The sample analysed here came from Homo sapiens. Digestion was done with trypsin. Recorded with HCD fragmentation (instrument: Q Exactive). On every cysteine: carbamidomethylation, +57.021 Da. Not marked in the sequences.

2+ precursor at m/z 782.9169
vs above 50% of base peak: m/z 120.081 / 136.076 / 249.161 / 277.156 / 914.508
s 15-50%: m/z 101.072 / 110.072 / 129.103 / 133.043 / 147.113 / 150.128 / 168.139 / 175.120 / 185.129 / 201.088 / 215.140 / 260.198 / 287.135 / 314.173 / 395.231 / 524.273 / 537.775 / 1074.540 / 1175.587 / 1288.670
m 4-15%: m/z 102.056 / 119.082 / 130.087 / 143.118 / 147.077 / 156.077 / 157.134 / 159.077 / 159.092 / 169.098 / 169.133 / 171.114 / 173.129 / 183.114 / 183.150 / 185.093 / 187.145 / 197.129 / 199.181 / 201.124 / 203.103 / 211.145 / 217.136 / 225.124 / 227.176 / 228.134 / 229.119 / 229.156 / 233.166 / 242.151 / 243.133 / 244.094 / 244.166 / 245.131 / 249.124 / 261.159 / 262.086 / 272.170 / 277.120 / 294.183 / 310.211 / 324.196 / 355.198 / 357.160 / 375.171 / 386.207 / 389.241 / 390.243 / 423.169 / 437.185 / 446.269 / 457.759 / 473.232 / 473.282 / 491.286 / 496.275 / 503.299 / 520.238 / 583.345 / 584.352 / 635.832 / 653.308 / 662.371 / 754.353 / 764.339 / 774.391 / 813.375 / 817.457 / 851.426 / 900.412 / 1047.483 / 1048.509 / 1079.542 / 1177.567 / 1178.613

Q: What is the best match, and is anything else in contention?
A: YILTCPSNLGTGLR
Confidence: 99%

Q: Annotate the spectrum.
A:
  133.043 immonium C(cam)
  136.076 immonium Y
  175.120 y1
  249.161 a2
  277.156 b2
  357.160 internal LTC-H2O
  375.171 internal LTC
  386.207 internal NLGT
  390.243 b3
  446.269 y4
  457.759 y9^2+
  473.282 b4-H2O
  491.286 b4
  503.299 y5
  537.775 y10^2+
  635.832 y12-H2O^2+
  817.457 y8
  914.508 y9
  1074.540 y10
  1175.587 y11
  1288.670 y12

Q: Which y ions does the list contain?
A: y1, y4, y5, y8, y9, y10, y11 and y12.

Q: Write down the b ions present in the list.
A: b2, b3 and b4.